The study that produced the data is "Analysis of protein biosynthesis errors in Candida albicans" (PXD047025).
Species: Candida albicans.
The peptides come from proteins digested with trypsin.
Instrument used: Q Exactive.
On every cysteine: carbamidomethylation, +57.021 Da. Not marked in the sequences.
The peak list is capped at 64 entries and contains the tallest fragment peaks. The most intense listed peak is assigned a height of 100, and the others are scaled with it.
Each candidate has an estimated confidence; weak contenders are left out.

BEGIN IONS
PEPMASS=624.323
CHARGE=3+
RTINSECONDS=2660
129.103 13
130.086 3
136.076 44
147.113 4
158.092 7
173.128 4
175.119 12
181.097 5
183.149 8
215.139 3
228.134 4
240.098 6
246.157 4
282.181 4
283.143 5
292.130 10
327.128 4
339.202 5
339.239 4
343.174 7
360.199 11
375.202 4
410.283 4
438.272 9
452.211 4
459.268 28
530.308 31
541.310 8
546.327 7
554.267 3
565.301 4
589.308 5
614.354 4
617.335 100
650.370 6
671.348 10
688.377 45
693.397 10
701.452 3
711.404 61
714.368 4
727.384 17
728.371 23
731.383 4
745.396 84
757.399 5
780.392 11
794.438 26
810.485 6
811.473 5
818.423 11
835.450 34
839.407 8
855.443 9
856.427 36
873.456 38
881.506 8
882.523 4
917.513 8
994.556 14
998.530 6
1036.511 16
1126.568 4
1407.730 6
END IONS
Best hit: NAKLNFFYQQSAVNAR
Confidence in the match: 0.99
Next best: none close
Mods: none | Chemical formula: C84H127N25O24 | Backbone bonds with an ion: 11 of 15 | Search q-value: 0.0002 | Protein: Mitochondrial outer membrane protein porin (POR1, P83781) | Position in protein: 109-124 | Precursor neutral mass: 1869.947 Da
Peaks accounted for: 175.119 = y1 +R, 246.157 = y2 +A, 360.199 = y3 +N, 459.268 = y4 +V, 530.308 = y5 +A, 617.335 = y6 +S, 745.396 = y7 +Q, 873.456 = y8 +Q, 1036.511 = y9 +Y, 541.310 = b5, 688.377 = b6 +F, 835.450 = b7 +F, 1126.568 = b9 +YQ, 343.174 = y3-NH3, 727.384 = y7-H2O, 728.371 = y7-NH3, 855.443 = y8-H2O, 856.427 = y8-NH3, 671.348 = b6-NH3, 818.423 = b7-NH3, 158.092 = a2, 228.134 = internal-LN, 292.130 = internal-YQ, 375.202 = internal-LNF, 136.076 = Imm-Y